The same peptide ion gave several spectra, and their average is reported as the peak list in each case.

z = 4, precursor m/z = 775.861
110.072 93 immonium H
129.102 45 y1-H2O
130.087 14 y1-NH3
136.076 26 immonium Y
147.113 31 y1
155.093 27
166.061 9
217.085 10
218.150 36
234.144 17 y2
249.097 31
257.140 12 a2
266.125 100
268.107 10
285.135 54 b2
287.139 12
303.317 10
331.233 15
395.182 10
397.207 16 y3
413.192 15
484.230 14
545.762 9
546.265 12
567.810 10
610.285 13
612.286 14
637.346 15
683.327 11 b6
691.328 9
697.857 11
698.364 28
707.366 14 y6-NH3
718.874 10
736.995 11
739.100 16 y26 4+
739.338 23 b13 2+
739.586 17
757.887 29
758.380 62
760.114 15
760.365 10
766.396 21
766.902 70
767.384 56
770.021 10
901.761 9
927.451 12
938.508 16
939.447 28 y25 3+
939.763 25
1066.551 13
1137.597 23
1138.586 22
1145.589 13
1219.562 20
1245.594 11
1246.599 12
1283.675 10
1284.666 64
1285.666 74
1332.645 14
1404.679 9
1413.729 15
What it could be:
  FHNGNLPLHENGM(+15.99)QIHAYN(+0.98)GDEVVYSK: 50%
  FHNGNLPLHEN(+0.98)GM(+15.99)QIHAYNGDEVVYSK: 35%
Organism: Escherichia coli

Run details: Species: Escherichia coli. The experiment used HCD for fragmentation.